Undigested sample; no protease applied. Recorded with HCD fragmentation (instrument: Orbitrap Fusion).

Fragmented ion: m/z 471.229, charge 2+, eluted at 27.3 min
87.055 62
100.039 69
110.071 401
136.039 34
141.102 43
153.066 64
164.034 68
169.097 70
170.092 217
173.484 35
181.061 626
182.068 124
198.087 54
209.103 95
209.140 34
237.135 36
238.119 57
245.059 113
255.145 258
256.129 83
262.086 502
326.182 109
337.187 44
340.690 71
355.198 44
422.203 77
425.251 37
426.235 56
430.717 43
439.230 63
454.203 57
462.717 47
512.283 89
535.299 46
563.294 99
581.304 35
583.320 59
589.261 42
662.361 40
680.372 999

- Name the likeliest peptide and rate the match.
  - NM(ox)PASVAHV [0.99]

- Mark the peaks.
  87.055 (a1); 110.071 (imm H); 141.102 (internal PA-CO); 169.097 (internal PA); 198.087 (b2-CH4SO); 209.103 (internal AH); 237.135 (y2-H2O); 238.119 (internal PAS-H2O); 245.059 (b2-NH3); 255.145 (y2); 256.129 (internal PAS); 262.086 (b2); 326.182 (y3); 340.690 (y7(2+)); 355.198 (internal PASV); 425.251 (y4); 426.235 (internal PASVA); 439.230 (p-CH4SO(2+)); 462.717 (p-NH3(2+)); 512.283 (y5); 563.294 (internal PASVAH); 583.320 (y6); 662.361 (y7-H2O); 680.372 (y7)

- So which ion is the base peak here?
  That peak, m/z 680.372, is y7: the last 7 residues (PASVAHV), charge 1+.